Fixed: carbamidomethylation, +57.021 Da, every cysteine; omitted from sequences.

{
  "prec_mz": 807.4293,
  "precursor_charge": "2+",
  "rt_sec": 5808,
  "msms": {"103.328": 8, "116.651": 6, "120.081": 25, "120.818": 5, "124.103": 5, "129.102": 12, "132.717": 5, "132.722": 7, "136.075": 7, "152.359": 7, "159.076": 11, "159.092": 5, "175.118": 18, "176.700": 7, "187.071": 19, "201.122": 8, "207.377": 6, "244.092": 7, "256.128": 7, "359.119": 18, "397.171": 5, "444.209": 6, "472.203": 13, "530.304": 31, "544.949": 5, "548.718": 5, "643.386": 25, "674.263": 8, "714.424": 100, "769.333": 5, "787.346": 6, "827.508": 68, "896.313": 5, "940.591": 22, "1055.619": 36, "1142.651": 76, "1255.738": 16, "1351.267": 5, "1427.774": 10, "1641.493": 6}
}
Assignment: GEGDLSDLIAINIQR
Confidence in the match: near certain, 99%
Not ruled out: none
Modifications: none; Formula: C68H116N20O25; Calculated mass: 1612.8420 Da; Precursor error: +1.2 ppm; Matched intensity: 78%; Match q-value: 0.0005; Order not shown by the fragments: G1-E2, N12-Q14
Ion assignments:
m/z 175.118: y1
m/z 530.304: y4
m/z 643.386: y5
m/z 714.424: y6
m/z 827.508: y7
m/z 940.591: y8
m/z 1055.619: y9
m/z 1142.651: y10
m/z 1255.738: y11
m/z 1427.774: y13
m/z 187.071: b2
m/z 244.092: b3
m/z 359.119: b4
m/z 472.203: b5
m/z 674.263: b7
m/z 787.346: b8
m/z 769.333: b8-H2O
m/z 159.076: a2
m/z 444.209: a5
m/z 201.122: internal LS

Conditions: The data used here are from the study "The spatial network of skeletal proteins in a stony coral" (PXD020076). The sample analysed here came from Stylophora pistillata. Sample details: material: skeleton (cleaned skeletal powder); treatment: BS3 cross-linking; extract: EDTA-soluble skeletal organic matrix. Proteolysis was carried out with trypsin. Measured on Q Exactive HF.